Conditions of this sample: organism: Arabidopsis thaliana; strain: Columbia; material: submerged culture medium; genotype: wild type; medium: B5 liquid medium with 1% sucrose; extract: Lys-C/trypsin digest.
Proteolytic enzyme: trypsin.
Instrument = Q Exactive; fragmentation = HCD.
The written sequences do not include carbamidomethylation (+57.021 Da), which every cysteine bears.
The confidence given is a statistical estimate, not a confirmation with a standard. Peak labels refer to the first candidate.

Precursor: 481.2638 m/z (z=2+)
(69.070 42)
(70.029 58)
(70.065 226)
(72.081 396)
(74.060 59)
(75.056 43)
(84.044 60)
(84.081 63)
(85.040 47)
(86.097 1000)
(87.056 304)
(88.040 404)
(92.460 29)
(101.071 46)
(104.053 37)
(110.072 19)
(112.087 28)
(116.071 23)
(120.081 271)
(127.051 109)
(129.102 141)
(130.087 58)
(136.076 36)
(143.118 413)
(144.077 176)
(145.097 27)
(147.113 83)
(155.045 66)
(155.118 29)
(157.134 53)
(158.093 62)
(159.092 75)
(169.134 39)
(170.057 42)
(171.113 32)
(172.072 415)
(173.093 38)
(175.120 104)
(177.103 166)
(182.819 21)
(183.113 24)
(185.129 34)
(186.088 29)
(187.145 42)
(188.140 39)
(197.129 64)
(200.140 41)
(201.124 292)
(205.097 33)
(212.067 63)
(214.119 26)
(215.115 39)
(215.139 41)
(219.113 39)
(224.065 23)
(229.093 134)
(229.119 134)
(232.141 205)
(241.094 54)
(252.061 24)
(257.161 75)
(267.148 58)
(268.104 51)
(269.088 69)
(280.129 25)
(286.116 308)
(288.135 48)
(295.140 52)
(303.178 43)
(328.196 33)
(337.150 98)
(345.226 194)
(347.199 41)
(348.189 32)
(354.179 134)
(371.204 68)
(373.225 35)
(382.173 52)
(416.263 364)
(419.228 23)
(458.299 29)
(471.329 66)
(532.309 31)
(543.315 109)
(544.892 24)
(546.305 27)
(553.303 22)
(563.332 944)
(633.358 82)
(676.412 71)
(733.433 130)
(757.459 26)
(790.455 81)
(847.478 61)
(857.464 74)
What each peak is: y1 175.120; y2 232.141; y3 345.226; y4 416.263; y5 563.332; y6 676.412; y7 733.433; y8 790.455; y9 847.478; b2 172.072; b3 229.093; b4 286.116; y1-NH3 158.093; y2-NH3 215.115; y3-NH3 328.196; y5-NH3 546.305; b2-NH3 155.045; b3-NH3 212.067; b4-H2O 268.104; b4-NH3 269.088; b5-NH3 382.173; a1 87.056; a2 144.077; internal GI-CO 143.118; internal AI-CO 157.134; internal GI 171.113; internal AI 185.129; internal FA 219.113; immonium L/I 86.097; immonium R-NH3 112.087; immonium F 120.081
Top candidate: NGGGIFAIGR
Certainty: 99%
Mods: none | Chemical formula: C42H68N14O12 | Calculated monoisotopic mass: 960.5141 Da | Precursor mass error: -1.1 ppm | Share of listed intensity explained: 57% | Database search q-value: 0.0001 | Measured neutral mass: 960.513 Da | Order not fixed by the main ion series: none
Further peaks fit a co-eluting peptide: DLVTLASGGK (2+), giving y1 147.113; b2 229.119; y4 348.189; y5 419.228; y6 532.309; y7 633.358